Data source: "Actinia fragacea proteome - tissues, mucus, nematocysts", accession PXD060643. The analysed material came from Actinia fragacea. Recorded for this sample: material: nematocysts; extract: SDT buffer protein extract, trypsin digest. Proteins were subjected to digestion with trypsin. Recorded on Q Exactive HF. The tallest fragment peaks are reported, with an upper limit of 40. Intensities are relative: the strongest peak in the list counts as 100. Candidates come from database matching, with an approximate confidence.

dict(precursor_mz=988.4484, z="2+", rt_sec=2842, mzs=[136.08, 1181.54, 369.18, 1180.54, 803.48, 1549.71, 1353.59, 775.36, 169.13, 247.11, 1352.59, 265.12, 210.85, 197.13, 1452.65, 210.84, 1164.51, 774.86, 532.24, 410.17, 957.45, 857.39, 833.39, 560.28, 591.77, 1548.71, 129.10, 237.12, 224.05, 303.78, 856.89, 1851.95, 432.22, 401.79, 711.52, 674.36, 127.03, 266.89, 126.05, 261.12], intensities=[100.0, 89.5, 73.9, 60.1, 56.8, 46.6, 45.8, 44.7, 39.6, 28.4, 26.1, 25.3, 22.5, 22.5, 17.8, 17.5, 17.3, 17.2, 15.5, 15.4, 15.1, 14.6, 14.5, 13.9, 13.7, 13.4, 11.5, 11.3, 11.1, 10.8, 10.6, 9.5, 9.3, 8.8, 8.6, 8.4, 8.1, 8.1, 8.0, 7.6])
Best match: YTYPVGDPSYC(cam)LQGNNK
ID confidence: high, 90%
Competing matches: none
Mods: carbamidomethylation on C11
Calculated monoisotopic mass: 1974.8782 Da
Error: +2.1 ppm
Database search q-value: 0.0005
Neutral mass: 1974.882 Da
Order not fixed by the main ion series: Y1-T2, P4-V5, G6-D7, P8-Y10, C11-L12, G14-K17
Assigned peaks: y1-H2O+ (129.10); Y immonium (136.08); a2+ (237.12); b2-H2O+ (247.11); b2+ (265.12); int(PVGD) (369.18); b3-H2O+ (410.17); y4+ (432.22); y5+ (560.28); y14++ (774.86); y7+ (833.39); y10+ (1180.54); y12+ (1352.59); y14+ (1548.71)